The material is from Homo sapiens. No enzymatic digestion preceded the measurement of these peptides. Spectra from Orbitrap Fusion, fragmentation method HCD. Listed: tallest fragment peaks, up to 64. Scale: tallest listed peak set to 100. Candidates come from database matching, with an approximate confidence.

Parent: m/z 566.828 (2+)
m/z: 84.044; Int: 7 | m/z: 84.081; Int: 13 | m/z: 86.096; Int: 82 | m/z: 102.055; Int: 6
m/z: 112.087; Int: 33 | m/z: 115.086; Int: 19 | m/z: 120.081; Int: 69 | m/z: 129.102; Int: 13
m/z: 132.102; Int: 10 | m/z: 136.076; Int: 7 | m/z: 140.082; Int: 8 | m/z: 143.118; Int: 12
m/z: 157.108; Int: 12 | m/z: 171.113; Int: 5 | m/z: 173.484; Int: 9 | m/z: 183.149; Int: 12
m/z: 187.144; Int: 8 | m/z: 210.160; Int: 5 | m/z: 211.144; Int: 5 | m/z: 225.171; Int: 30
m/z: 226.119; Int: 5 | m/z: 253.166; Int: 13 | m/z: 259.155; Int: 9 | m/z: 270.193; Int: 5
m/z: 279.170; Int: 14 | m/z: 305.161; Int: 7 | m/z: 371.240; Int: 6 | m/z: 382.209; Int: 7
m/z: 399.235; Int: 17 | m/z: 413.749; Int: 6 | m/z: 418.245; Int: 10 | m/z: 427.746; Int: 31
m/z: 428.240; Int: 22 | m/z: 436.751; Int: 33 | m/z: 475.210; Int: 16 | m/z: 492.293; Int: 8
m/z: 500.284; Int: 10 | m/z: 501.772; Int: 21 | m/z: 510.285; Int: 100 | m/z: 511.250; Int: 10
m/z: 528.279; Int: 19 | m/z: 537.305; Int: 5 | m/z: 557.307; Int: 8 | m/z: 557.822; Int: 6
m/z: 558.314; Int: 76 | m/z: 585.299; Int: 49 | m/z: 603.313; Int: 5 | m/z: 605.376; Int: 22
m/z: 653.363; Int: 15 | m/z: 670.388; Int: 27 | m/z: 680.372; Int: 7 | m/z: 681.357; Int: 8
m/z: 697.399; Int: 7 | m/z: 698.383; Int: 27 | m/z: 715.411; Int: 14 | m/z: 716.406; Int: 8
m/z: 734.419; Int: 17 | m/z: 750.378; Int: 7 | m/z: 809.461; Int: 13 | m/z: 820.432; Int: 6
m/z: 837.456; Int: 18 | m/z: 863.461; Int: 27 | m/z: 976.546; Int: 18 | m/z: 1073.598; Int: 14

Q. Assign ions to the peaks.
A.
y1 +L: 132.10
y2 +F: 279.17
y5 +GIR: 605.38
y6 +E: 734.42
y7 +E: 863.46
y8 +L: 976.55
b2 +RL: 270.19
b3 +E: 399.24
b4 +E: 528.28
b5 +G: 585.30
b6 +I: 698.38
b7 2+ +R: 427.75
y3-NH3: 418.25
y6-H2O: 716.41
b2-NH3: 253.17
b3-NH3: 382.21
b4-NH3: 511.25
b6-H2O: 680.37
b6-NH3: 681.36
b7-NH3: 837.46
a3: 371.24
a4: 500.28
a5: 557.31
a6: 670.39
precursor-H2O 2+: 557.82
precursor-NH3 2+: 558.31
int. GI-CO: 143.12
int. GI: 171.11
imm. E-H2O: 84.04
imm. L/I: 86.10
imm. E: 102.06
imm. R-NH3: 112.09
imm. F: 120.08

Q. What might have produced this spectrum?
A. RLEEGIRFL [99%]